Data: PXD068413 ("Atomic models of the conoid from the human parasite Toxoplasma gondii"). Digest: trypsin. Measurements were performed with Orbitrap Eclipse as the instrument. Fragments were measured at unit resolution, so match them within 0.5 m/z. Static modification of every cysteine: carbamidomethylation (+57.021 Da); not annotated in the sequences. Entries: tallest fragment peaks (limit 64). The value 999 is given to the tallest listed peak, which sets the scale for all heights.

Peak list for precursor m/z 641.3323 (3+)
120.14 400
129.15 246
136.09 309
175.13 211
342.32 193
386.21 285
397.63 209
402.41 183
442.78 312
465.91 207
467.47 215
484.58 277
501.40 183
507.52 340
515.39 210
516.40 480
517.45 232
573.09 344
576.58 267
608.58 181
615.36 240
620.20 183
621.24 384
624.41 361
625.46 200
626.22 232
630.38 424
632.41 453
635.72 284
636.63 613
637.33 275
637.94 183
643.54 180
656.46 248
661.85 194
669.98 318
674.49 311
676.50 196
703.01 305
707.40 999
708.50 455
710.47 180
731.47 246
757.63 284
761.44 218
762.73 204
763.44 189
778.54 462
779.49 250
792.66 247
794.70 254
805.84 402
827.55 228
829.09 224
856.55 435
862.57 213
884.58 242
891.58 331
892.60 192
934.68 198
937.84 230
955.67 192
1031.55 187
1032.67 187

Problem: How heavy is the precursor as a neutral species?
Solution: In daltons, 1920.975, from (m/z − 1.00728) × 3.

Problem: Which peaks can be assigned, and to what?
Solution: {"immonium Y": 136.09, "y1": 175.13, "b7^2+": 386.21, "y3": 402.41, "b8^2+": 442.78, "b9-18^2+": 507.52, "b9^2+": 516.40, "b10^2+": 573.09, "y10^2+": 576.58, "b11^2+": 608.58, "y5": 636.63, "b6-18": 656.46, "b6": 674.49, "y6": 707.40, "y6 13C": 708.50, "y7": 778.54, "y7 13C": 779.49, "b8": 884.58, "y8": 891.58, "y8 13C": 892.60, "b9": 1031.55}

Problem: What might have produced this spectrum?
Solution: TERGETPLM(ox)LAAYAVQR, 0.99

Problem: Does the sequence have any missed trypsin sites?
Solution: 1 skipped, after R3.

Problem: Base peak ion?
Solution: The peak at m/z 707.40 is y6: the last 6 residues (AYAVQR), charge 1+.

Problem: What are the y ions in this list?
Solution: y1, y3, y5, y6, y7, y8 and y10.